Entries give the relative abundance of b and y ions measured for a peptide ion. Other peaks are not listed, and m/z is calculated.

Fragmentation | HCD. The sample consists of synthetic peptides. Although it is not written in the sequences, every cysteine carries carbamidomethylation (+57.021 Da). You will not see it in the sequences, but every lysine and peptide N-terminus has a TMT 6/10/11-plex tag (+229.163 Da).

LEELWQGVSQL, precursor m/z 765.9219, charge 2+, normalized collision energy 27
260.160 32 = y2
343.254 1 = b1
347.193 71 = y3
446.261 3 = y4
472.297 4 = b2
503.282 13 = y5
601.339 12 = b3
631.341 14 = y6
714.424 64 = b4
817.420 4 = y7
900.503 65 = b5
1028.561 62 = b6
1085.583 64 = b7
1184.651 100 = b8
1271.683 29 = b9

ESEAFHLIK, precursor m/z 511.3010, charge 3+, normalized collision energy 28
359.213 1 = b1
370.255 28 = y4 2+
376.276 35 = y1
443.789 2 = y5 2+
465.730 100 = b6 2+
479.308 5 = y6 2+
489.360 85 = y2
522.272 43 = b7 2+
575.287 8 = b3
578.814 7 = b8 2+
602.444 53 = y3
646.325 20 = b4
739.503 4 = y4
793.393 54 = b5
930.452 2 = b6

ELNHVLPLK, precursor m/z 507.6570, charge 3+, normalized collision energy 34
293.710 14 = y3 2+
350.252 2 = y4 2+
362.203 100 = b4 2+
376.276 14 = y1
411.737 23 = b5 2+
468.279 4 = b6 2+
472.297 1 = b2
489.360 4 = y2
586.340 11 = b3
586.413 26 = y3
699.497 10 = y4
723.399 8 = b4
822.467 1 = b5

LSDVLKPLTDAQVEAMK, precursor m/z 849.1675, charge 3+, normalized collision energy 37
343.254 75 = b1
376.276 75 = y1
430.286 12 = b2
507.316 25 = y2
545.313 69 = b3
557.865 75 = b6 2+
578.353 31 = y3
644.382 25 = b4
662.934 25 = b8 2+
707.396 44 = y4
713.458 12 = b9 2+
757.466 25 = b5
770.971 100 = b10 2+
806.464 50 = y5
870.519 44 = b12 2+
895.018 12 = y12 2+
920.053 25 = b13 2+
934.523 12 = y6
951.560 6 = y13 2+
984.575 25 = b14 2+
1001.095 19 = y14 2+
1005.560 44 = y7
1020.093 6 = b15 2+
1102.124 19 = y16 2+
1114.724 19 = b6
1120.587 12 = y8
1221.635 19 = y9
1431.771 50 = y11

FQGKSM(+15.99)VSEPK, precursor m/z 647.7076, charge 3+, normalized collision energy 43
237.168 2 = y2 2+
376.276 16 = y1
377.239 27 = b1
460.292 7 = b4 2+
473.328 100 = y2
503.808 12 = b5 2+
505.297 14 = b2
562.319 7 = b3
577.326 2 = b6 2+
602.371 8 = y3
689.403 17 = y4
690.402 4 = y8 2+
788.472 5 = y5
919.577 1 = b4
1006.609 2 = b5

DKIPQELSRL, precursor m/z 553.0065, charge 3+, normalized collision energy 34
132.102 5 = y1
345.197 26 = b1
351.731 53 = b2 2+
375.235 11 = y3
408.273 100 = b3 2+
421.740 16 = y7 2+
488.319 16 = y4
520.829 32 = b5 2+
585.350 74 = b6 2+
617.362 11 = y5
641.892 32 = b7 2+
656.911 32 = y9 2+
685.408 26 = b8 2+
702.455 5 = b2
745.420 11 = y6
815.539 5 = b3
842.473 63 = y7
955.557 11 = y8

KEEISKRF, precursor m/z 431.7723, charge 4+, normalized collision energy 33
166.086 10 = y1
294.218 5 = b1 2+
322.187 1 = y2
340.226 1 = y3 2+
358.739 11 = b2 2+
383.742 4 = y4 2+
423.260 38 = b3 2+
440.284 20 = y5 2+
468.301 22 = b6 3+
479.802 6 = b4 2+
504.806 7 = y6 2+
523.318 100 = b5 2+
569.327 5 = y7 2+